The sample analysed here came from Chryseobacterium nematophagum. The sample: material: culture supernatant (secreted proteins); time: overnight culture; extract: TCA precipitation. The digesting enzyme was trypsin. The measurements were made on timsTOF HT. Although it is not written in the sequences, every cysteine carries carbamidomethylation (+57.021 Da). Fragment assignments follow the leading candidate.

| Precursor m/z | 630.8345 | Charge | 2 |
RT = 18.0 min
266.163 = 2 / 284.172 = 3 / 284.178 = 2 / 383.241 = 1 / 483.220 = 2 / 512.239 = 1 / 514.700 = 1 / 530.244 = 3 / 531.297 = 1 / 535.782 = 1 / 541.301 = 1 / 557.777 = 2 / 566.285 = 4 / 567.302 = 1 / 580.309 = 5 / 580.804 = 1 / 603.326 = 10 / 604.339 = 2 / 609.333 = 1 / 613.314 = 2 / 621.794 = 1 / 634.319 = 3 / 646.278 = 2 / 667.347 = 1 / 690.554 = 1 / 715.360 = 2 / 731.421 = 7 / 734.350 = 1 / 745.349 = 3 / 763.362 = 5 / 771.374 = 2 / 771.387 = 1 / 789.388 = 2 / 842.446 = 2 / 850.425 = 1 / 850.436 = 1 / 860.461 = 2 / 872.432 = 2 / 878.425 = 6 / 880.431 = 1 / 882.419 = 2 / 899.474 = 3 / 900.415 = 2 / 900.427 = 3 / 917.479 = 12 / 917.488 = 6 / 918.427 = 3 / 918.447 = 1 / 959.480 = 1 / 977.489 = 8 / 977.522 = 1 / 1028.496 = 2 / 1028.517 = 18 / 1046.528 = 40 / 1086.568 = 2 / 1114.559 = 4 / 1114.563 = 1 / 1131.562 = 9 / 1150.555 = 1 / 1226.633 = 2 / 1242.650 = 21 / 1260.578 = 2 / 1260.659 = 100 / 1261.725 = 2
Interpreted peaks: 284.172 y_2 +HK, 383.241 y_3 +V, 603.326 y_5 +GY, 731.421 y_6 +K, 860.461 y_7 +E, 917.488 y_8 +G, 1046.528 y_9 +E, 580.309 y_10(2+) +I, 530.244 b_5, 715.360 b_7 +KG, 878.425 b_8 +Y, 977.489 b_9 +V, 1114.559 b_10 +H, 557.777 b_10(2+), 266.163 y_2-H2O, 842.446 y_7-H2O, 899.474 y_8-H2O, 1028.517 y_9-H2O, 512.239 b_5-H2O, 959.480 b_9-H2O, 850.436 a_8, 1260.659 prec
Proposed sequence: TIEGEKGYVHK 0.99
Precursor mass error: +2.7 ppm
Explained intensity: 67%
Backbone bonds with an ion: 10 of 10
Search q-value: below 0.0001
Precursor neutral mass: 1259.654 Da
Order taken from the database: none